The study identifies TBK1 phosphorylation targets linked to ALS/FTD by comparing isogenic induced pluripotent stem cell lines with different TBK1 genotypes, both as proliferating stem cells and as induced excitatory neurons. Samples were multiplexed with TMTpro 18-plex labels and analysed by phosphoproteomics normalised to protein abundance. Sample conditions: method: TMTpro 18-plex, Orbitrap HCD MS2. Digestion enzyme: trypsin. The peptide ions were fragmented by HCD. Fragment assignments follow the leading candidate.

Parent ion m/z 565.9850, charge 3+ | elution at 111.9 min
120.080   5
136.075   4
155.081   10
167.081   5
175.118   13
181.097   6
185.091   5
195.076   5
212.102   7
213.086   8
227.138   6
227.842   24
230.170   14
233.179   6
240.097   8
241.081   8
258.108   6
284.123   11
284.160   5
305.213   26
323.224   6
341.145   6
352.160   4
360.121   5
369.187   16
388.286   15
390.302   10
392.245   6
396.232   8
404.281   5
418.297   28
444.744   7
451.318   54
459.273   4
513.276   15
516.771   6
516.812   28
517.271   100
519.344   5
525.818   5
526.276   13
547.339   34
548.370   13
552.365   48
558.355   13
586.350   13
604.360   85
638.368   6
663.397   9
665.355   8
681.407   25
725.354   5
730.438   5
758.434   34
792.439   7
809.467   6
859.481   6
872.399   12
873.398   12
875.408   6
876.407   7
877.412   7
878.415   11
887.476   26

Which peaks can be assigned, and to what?
155.081 [int. GP], 212.102 [int. GPG], 240.097 [int. EQ-H2O], 258.108 [int. EQ], 284.123 [int. EGP], 305.213 [cleaved tag], 341.145 [int. EGPG], 390.302 [a1], 396.232 [y4-H2O^2], 418.297 [b1], 451.318 [y1], 519.344 [a2], 547.339 [b2], 552.365 [y2], 586.350 [b3-H2O], 604.360 [b3], 663.397 [y3-H2O], 681.407 [y3], 730.438 [a5], 758.434 [b5], 792.439 [y4-NH3], 809.467 [y4], 859.481 [a6], 887.476 [b6]

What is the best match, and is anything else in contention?
[TMTpro]-LEGPGEQETK[TMTpro] (99%)